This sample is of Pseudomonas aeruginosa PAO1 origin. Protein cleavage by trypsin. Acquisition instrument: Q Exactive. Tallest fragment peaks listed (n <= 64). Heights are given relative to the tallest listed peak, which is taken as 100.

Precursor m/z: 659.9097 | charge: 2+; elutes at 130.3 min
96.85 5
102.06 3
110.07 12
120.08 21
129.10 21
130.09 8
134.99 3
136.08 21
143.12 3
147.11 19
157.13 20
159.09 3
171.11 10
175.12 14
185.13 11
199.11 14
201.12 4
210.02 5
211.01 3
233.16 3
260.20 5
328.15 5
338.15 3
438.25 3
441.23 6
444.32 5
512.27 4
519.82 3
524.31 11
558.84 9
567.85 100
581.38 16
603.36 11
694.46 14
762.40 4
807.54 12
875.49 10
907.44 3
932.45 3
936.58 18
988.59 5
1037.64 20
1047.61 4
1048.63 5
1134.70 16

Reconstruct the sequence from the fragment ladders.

Precursor neutral mass is 1317.805 Da (m/z 659.9097, charge state 2+).

Start at 19.018 (water plus a proton) and follow the y series from the C-terminus:
y1 147.11: +128.09 = K
y2 260.20: +113.09 = L/I
y4 444.32: +184.12 = a gap that may be A + L/I (this step gives no order)
y5 581.38: +137.06 = H
y6 694.46: +113.08 = L/I
y7 807.54: +113.08 = L/I
y8 936.58: +129.04 = E
y9 1037.64: +101.06 = T
y10 1134.70: +97.06 = P
Difference between MH+ and the last y ion: 184.11 = a gap that may be A + L/I (this step gives no order)

b ions, from the N-terminus, starting at a proton (1.007):
b2 185.13: +184.12 = a gap that may be A + L/I (this step gives no order)
b? 512.27: +327.14 = a gap, left open
b? 875.49: +363.22 = a gap, left open

The steps fix (184.12 Da)PTELLH(184.12 Da)LK, where a mass stands for residues that they leave open. Read L as L or I.

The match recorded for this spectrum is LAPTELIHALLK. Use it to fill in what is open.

The gap of 184.12 is LA, calculated 184.121.
The gap of 184.12 is AL, calculated 184.121.
The whole peptide comes to 1317.802 Da, against 1317.805 measured.

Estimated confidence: confident, 99%
Explained peaks:
102.06	Imm-E
110.07	Imm-H
129.10	y(1)-H2O
130.09	y(1)-NH3
147.11	y(1)
157.13	a(2)
171.11	PT-CO internal
185.13	b(2)
199.11	PT internal
260.20	y(2)
328.15	PTE internal
438.25	b(8)²⁺
441.23	PTEL internal
444.32	y(4)
512.27	b(5)
558.84	y(10)-H2O²⁺
567.85	y(10)²⁺
581.38	y(5)
603.36	y(11)²⁺
694.46	y(6)
807.54	y(7)
875.49	b(8)
936.58	y(8)
1037.64	y(9)
1134.70	y(10)